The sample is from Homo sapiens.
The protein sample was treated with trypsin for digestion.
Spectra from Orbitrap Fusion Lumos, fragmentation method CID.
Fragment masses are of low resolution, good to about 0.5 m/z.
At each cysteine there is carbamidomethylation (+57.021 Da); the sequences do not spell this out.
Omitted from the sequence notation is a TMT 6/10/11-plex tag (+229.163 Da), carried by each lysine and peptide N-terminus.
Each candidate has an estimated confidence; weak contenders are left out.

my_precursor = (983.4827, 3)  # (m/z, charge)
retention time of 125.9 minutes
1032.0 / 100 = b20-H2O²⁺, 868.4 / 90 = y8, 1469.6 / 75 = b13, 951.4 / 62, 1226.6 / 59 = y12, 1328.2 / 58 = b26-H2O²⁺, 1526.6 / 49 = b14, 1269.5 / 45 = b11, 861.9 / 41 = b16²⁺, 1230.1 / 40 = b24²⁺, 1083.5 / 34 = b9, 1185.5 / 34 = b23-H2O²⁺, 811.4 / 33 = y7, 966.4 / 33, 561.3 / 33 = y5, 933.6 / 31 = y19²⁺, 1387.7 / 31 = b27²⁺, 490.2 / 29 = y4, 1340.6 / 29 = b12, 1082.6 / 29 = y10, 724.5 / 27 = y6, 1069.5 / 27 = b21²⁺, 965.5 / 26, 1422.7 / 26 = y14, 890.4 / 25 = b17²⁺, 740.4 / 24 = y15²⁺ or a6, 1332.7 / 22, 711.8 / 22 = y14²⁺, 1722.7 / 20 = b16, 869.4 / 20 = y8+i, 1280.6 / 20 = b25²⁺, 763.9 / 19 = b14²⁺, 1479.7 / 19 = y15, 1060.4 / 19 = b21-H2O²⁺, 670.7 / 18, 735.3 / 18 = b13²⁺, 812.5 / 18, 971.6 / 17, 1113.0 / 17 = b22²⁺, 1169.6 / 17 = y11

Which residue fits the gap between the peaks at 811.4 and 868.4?
It works out to 57.0, which fits glycine (G) (residue mass 57.0).

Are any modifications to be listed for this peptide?
No modification to report.

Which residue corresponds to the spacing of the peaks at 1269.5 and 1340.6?
With a residue mass of 71.0, alanine (A) matches the gap of 71.1.

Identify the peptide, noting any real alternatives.
* PGPTEGDAEGEAEGPVGSTLGSYATLTR (near certain, 98%)

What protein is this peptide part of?
Caskin-2 (CASKIN2, Q8WXE0), residues 804 to 831.